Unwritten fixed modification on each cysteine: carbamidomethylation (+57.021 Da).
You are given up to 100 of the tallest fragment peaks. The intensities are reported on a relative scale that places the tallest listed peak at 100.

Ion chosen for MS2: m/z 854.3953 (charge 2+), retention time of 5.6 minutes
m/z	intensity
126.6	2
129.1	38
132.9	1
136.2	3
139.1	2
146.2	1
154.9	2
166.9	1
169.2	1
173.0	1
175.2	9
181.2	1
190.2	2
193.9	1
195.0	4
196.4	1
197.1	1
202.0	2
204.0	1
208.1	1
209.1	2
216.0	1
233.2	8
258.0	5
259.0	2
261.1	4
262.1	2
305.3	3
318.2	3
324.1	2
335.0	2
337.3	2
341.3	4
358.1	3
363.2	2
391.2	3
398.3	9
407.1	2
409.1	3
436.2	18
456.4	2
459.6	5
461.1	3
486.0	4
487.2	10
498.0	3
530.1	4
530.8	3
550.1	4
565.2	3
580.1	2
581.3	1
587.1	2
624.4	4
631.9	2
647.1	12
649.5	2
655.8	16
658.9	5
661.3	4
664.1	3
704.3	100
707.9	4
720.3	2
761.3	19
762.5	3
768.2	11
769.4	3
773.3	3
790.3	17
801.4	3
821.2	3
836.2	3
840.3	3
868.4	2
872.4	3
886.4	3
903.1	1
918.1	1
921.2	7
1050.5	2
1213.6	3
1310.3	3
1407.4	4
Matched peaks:
- 175.2: y1 +R
- 436.2: y3 +TC
- 565.2: y4 +E
- 664.1: y5 +V
- 761.3: y6 +P
- 1213.6: y9 +YEC
- 655.8: y10²⁺ +P
- 704.3: y11²⁺ +P
- 768.2: y12²⁺ +K
- 398.3: b4
- 318.2: y2-NH3
- 769.4: b7-H2O
- 647.1: y5-NH3 or y10-H2O²⁺
- 136.2: immonium Y
- 762.5: y6 iso1
Leading candidate: ATKPPYECPVETCR
Reliability: 99%
Modifications: only the fixed ones; Chemical formula: C72H114N20O24S2; Precursor mass error: +0.2 ppm; Explained intensity: 47%; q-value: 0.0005; Residues the ladder does not order: A1-T2, Y6-C8, T12-C13

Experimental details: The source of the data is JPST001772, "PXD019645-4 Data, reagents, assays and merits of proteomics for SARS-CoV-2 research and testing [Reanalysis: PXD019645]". Digestion: trypsin. The instrument was Orbitrap Fusion Lumos. MS2 resolution: low (0.5 m/z tolerance).